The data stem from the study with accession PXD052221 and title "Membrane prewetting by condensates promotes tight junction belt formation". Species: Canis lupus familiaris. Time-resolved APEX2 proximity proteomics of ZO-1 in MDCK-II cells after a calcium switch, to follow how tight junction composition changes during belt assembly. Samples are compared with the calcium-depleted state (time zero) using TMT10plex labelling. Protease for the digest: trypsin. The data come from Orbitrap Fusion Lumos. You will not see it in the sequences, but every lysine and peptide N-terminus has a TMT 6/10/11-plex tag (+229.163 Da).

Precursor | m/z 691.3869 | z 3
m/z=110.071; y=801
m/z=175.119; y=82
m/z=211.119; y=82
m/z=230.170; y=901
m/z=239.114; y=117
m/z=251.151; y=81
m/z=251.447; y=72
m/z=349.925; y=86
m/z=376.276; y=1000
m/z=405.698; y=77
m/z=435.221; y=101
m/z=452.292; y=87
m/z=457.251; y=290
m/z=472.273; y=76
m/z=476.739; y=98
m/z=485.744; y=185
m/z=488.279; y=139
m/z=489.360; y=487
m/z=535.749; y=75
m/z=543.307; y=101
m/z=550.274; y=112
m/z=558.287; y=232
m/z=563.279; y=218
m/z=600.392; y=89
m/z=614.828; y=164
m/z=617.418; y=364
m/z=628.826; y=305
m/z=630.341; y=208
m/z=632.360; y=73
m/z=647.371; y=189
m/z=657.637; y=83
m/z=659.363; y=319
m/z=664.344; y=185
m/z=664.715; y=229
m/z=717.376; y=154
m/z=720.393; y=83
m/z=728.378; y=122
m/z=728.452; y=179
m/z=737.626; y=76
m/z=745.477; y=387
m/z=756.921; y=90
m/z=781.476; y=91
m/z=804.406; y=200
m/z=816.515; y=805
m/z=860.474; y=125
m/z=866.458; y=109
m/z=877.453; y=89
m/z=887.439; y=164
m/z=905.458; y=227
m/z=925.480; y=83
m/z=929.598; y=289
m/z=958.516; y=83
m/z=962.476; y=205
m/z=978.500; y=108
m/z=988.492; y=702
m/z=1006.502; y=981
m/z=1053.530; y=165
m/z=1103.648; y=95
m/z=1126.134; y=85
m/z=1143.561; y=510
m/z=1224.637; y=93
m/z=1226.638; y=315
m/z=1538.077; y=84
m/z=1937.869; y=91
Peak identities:
110.071	H immonium
211.119	TH-CO internal
230.170	whole tag
239.114	TH internal
251.151	HL internal
376.276	y1
472.273	b2
489.360	y2
543.307	b3
563.279	b9-H2O++
600.392	y3-NH3
617.418	y3
628.826	b10++
630.341	b4
664.344	b11++
717.376	b5
728.378	b12++
728.452	y4-NH3
745.477	y4
756.921	y12-NH3++
804.406	b6
816.515	y5
877.453	a7
887.439	b7-H2O
905.458	b7
929.598	y6
978.500	a8
988.492	b8-H2O
1006.502	b8
1143.561	b9
Rank 1: QNASSSTTHLAQQLK, confident, 99%
Mods: only the fixed ones
Calculated monoisotopic mass: 2071.1428 Da
Explained intensity: 69%
Cleavages seen: 13 of 14
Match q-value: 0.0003
Precursor neutral mass: 2071.139 Da
Residues whose order the peaks leave open: Q1-N2